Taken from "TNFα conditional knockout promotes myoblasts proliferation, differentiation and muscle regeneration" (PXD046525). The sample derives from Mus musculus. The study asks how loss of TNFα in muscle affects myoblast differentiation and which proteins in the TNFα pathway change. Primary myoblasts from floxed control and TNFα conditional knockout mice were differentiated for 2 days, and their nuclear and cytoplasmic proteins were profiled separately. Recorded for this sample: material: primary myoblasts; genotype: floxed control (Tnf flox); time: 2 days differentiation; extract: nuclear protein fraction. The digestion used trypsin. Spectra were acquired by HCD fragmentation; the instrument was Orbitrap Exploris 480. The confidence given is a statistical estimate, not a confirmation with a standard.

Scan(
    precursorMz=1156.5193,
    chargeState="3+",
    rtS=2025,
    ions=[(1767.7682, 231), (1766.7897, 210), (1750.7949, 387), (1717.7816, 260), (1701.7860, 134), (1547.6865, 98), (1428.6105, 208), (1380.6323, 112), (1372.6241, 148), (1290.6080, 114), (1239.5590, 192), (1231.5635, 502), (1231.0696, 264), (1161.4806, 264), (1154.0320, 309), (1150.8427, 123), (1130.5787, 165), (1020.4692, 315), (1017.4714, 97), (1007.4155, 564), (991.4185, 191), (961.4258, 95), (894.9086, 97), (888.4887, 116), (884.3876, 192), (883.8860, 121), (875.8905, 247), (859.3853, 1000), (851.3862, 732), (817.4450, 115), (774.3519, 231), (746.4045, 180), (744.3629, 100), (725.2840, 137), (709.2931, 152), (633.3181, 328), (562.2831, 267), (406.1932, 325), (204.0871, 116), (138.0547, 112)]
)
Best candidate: no peptide assigned